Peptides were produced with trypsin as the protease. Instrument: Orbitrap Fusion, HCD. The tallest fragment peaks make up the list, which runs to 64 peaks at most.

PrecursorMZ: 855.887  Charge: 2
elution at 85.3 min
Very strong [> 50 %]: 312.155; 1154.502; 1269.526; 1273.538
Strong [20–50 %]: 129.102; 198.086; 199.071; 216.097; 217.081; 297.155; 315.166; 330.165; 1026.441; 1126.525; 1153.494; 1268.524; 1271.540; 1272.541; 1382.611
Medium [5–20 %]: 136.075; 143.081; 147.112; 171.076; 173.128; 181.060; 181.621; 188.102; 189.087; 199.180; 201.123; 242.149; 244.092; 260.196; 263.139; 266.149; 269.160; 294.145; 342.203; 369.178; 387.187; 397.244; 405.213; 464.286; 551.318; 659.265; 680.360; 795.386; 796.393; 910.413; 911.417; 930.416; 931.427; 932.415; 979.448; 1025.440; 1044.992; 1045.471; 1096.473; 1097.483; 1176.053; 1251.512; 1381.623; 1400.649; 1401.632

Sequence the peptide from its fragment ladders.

The neutral mass is 1709.759 Da for the 2+ precursor at m/z 855.887.

y series (read from the C-terminus; start 19.018, water plus a proton):
y1 147.112: +128.094 = K
y2 260.196: +113.084 = L/I
y4 464.286: +204.090 = a gap, perhaps F + G
y5 551.318: +87.032 = S
y6 680.360: +129.042 = E
y7 795.386: +115.026 = D
y8 910.413: +115.027 = D
y9 1025.440: +115.027 = D
y10 1096.473: +71.033 = A
y11 1153.494: +57.021 = G
y12 1268.524: +115.030 = D
Remainder from the last y ion to MH+: 442.24 = a stretch that the mass alone does not identify

b series from the N-terminal end, starting value H+ (1.007):
b2 217.081: +216.074 = a gap, perhaps C + L/I, or D + T, or E + S
b3 330.165: +113.084 = L/I

Given the precursor mass, the b ion at 330.165 and the y ion at 1268.524 break bonds that are 113.09 apart: L/I

Putting the steps together: [gap 216.074]LLDGADDDES[gap 204.090]LK. This is not a full sequence. Leu and Ile weigh the same, so both are written L.

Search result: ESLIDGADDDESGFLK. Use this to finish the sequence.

216.074 Da is ES, whose residues add up to 216.075.
204.090 Da is GF, whose residues add up to 204.090.
Total: 1709.763 Da calculated, 1709.759 Da from the precursor.

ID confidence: 99%
Interpreted peaks: 312.155 -> b3-H2O+, 199.071 -> b2-H2O+, 1268.524 -> y12+, 1153.494 -> y11+, 330.165 -> b3+, 217.081 -> b2+, 129.102 -> y1-H2O+, 551.318 -> y5+, 1025.440 -> y9+, 911.417 -> y8+ isotope, 464.286 -> y4+, 910.413 -> y8+, 680.360 -> y6+, 260.196 -> y2+, 405.213 -> internal SGFL, 189.087 -> a2+, 244.092 -> internal DGA, 147.112 -> y1+, 1096.473 -> y10+, 795.386 -> y7+, 342.203 -> internal LID